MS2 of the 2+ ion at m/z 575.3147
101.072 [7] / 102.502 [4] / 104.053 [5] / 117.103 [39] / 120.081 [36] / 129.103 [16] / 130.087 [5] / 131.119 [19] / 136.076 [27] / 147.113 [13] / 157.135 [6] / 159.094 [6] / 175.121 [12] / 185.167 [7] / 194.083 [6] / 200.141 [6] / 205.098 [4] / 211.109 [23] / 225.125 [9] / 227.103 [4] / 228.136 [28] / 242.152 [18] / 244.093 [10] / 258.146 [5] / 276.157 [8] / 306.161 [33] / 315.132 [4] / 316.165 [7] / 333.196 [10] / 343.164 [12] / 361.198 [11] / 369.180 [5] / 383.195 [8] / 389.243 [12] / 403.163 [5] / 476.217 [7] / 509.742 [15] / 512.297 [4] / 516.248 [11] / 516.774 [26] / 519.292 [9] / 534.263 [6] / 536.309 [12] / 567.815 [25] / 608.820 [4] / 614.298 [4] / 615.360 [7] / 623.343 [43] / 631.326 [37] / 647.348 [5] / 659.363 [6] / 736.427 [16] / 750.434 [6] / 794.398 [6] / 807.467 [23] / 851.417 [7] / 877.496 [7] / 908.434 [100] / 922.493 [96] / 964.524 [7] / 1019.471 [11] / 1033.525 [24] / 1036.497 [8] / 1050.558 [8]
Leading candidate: VQDAISFIEK (99%)
Calculated mass: 1148.6077 Da; Error: +6.2 ppm; Bond coverage: 9 of 9; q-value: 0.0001; Protein match: Acyl carrier protein (acpP, A0A4P6HI70); Position in protein: 65-74; Observed mass: 1148.615 Da; Residues the ladder does not order: none
Fragment matches:
101.072 [7] [Imm-Q] / 102.502 [4] [?] / 104.053 [5] [?] / 117.103 [39] [?] / 120.081 [36] [Imm-F] / 129.103 [16] [y1-18] / 130.087 [5] [y1-17] / 131.119 [19] [?] / 136.076 [27] [?] / 147.113 [13] [y1] / 157.135 [6] [?] / 159.094 [6] [?] / 175.121 [12] [?] / 185.167 [7] [?] / 194.083 [6] [?] / 200.141 [6] [a2] / 205.098 [4] [?] / 211.109 [23] [b2-17] / 225.125 [9] [?] / 227.103 [4] [?] / 228.136 [28] [b2] / 242.152 [18] [?] / 244.093 [10] [internal QD] / 258.146 [5] [y2-18] / 276.157 [8] [y2] / 306.161 [33] [?] / 315.132 [4] [internal QDA] / 316.165 [7] [?] / 333.196 [10] [?] / 343.164 [12] [b3] / 361.198 [11] [?] / 369.180 [5] [?] / 383.195 [8] [?] / 389.243 [12] [y3] / 403.163 [5] [?] / 476.217 [7] [?] / 509.742 [15] [?] / 512.297 [4] [?] / 516.248 [11] [?] / 516.774 [26] [y9-18(2+)] / 519.292 [9] [?] / 534.263 [6] [?] / 536.309 [12] [y4] / 567.815 [25] [?] / 608.820 [4] [?] / 614.298 [4] [?] / 615.360 [7] [?] / 623.343 [43] [y5] / 631.326 [37] [?] / 647.348 [5] [?] / 659.363 [6] [?] / 736.427 [16] [y6] / 750.434 [6] [?] / 794.398 [6] [?] / 807.467 [23] [y7] / 851.417 [7] [?] / 877.496 [7] [?] / 908.434 [100] [?] / 922.493 [96] [y8] / 964.524 [7] [?] / 1019.471 [11] [?] / 1033.525 [24] [y9-17] / 1036.497 [8] [?] / 1050.558 [8] [y9]

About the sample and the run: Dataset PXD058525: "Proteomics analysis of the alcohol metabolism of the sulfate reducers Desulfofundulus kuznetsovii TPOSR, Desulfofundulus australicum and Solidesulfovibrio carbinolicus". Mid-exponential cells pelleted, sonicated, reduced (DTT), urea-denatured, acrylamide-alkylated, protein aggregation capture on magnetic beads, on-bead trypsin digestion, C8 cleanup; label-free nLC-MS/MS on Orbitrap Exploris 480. The sample: material: cells; genotype: wild type; treatment: electron donor: methanol; dose: 20 mM; medium: sulfate basal medium with cobalt and vitamin B12; time: mid-exponential phase. Digestion was done with trypsin. Spectra from Orbitrap Exploris 480, fragmentation method HCD.